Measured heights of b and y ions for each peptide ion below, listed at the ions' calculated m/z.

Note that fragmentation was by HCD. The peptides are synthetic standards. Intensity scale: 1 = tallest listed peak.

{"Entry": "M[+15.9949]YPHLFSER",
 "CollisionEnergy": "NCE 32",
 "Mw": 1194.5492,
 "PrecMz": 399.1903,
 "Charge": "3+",
 "msms": [[175.12, 0.27, "y1"], [269.63, 0.01, "y4(2+)"], [304.16, 0.05, "y2"], [311.11, 0.01, "b2"], [391.19, 0.66, "y3"], [394.71, 0.27, "y6(2+)"], [408.16, 0.25, "b3"], [443.23, 0.15, "y7(2+)"], [538.26, 1.00, "y4"], [545.22, 0.02, "b4"], [651.35, 0.54, "y5"], [788.40, 0.10, "y6"], [885.46, 0.01, "y7"]]}

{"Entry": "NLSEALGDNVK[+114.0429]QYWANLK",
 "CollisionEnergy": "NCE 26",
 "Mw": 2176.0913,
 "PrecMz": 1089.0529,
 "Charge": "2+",
 "msms": [[147.11, 0.03, "y1"], [228.13, 0.23, "b2"], [260.20, 0.10, "y2"], [315.17, 0.07, "b3"], [374.24, 0.22, "y3"], [444.21, 0.08, "b4"], [445.28, 0.41, "y4"], [515.25, 0.52, "b5"], [628.33, 0.25, "b6"], [631.36, 0.45, "y5"], [632.35, 0.06, "y9(2+)"], [685.35, 0.06, "b7"], [775.39, 0.06, "y12(2+)"], [794.42, 0.37, "y6"], [800.38, 0.10, "b8"], [831.93, 0.12, "y13(2+)"], [867.45, 0.32, "y14(2+)"], [914.42, 0.08, "b9"], [922.48, 0.39, "y7"], [931.97, 0.21, "y15(2+)"], [959.46, 0.09, "b16(2+)"], [975.49, 0.72, "y16(2+)"], [1013.49, 0.28, "b10"], [1016.00, 0.19, "b17(2+)"], [1032.03, 0.51, "y17(2+)"], [1164.62, 0.48, "y8"], [1255.63, 0.18, "b11"], [1263.68, 0.17, "y9"], [1377.73, 0.31, "y10"], [1383.69, 0.15, "b12"], [1492.75, 0.22, "y11"], [1546.75, 0.18, "b13"], [1549.78, 1.00, "y12"], [1662.86, 0.23, "y13"], [1732.83, 0.09, "b14"], [1733.90, 0.14, "y14"], [1803.87, 0.05, "b15"], [1862.94, 0.04, "y15"]]}

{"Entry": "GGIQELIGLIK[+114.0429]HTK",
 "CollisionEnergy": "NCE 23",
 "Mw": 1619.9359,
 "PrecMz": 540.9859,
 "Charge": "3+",
 "msms": [[115.05, 0.01, "b2"], [228.13, 0.14, "b3"], [356.19, 0.05, "b4"], [385.22, 0.02, "y3"], [427.27, 0.01, "y6(2+)"], [455.78, 0.07, "y7(2+)"], [485.24, 0.03, "b5"], [512.32, 0.11, "y8(2+)"], [568.86, 0.14, "y9(2+)"], [598.32, 0.02, "b6"], [627.36, 0.01, "y4"], [633.38, 0.50, "y10(2+)"], [697.41, 1.00, "y11(2+)"], [711.40, 0.02, "b7"], [740.44, 0.02, "y5"], [753.95, 0.09, "y12(2+)"], [910.55, 0.02, "y7"]]}

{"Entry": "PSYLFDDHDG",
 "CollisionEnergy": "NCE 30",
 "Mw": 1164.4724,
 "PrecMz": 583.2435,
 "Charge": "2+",
 "msms": [[185.09, 0.80, "b2"], [328.13, 0.43, "y3"], [348.16, 0.58, "b3"], [443.15, 0.33, "y4"], [461.24, 0.15, "b4"], [488.21, 0.15, "b8(2+)"], [545.73, 0.18, "b9(2+)"], [558.18, 0.36, "y5"], [608.31, 0.13, "b5"], [705.25, 1.00, "y6"], [723.33, 0.05, "b6"], [818.33, 0.59, "y7"], [838.36, 0.11, "b7"], [981.39, 0.73, "y8"], [1068.43, 0.80, "y9"]]}

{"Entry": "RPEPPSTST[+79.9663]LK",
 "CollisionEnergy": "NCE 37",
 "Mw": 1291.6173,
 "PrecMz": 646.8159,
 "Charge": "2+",
 "msms": [[147.11, 0.94, "y1"], [254.16, 0.41, "b2"], [260.20, 0.41, "y2"], [383.20, 0.94, "b3"], [441.21, 0.08, "y3"], [480.26, 0.21, "b4"], [517.22, 0.06, "b9(2+)"], [664.34, 0.32, "b6"], [765.39, 1.00, "b7"], [852.42, 0.18, "b8"]]}

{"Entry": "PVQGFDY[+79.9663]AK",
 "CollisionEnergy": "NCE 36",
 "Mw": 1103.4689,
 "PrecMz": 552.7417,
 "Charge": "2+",
 "msms": [[147.11, 0.19, "y1"], [197.13, 0.69, "b2"], [218.15, 0.24, "y2"], [325.19, 0.23, "b3"], [362.14, 0.05, "y5(2+)"], [382.21, 0.05, "b4"], [454.68, 0.02, "y7(2+)"], [461.18, 0.66, "y3"], [576.21, 0.53, "y4"], [644.30, 0.05, "b6"], [723.27, 0.29, "y5"], [780.30, 1.00, "y6"], [1007.42, 0.26, "y8"]]}

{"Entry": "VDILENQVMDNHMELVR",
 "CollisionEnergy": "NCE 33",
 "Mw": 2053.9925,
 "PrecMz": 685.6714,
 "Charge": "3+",
 "msms": [[175.12, 0.49, "y1"], [215.10, 0.83, "b2"], [274.19, 0.16, "y2"], [328.19, 0.79, "b3"], [387.27, 0.28, "y3"], [392.71, 0.09, "y6(2+)"], [441.27, 0.06, "b4"], [449.73, 0.10, "y7(2+)"], [507.25, 0.13, "y8(2+)"], [516.31, 0.30, "y4"], [570.31, 0.03, "b5"], [572.77, 0.38, "y9(2+)"], [622.30, 0.32, "y10(2+)"], [647.35, 0.40, "y5"], [684.36, 0.01, "b6"], [686.33, 0.15, "y11(2+)"], [704.83, 0.01, "b12(2+)"], [743.35, 0.47, "y12(2+)"], [784.41, 0.30, "y6"], [807.87, 0.53, "y13(2+)"], [812.41, 0.03, "b7"], [864.41, 0.45, "y14(2+)"], [898.46, 0.41, "y7"], [920.96, 0.10, "y15(2+)"], [978.47, 0.08, "y16(2+)"], [1013.48, 0.45, "y8"], [1144.52, 1.00, "y9"], [1243.59, 0.38, "y10"], [1371.65, 0.06, "y11"], [1485.69, 0.06, "y12"], [1614.74, 0.03, "y13"]]}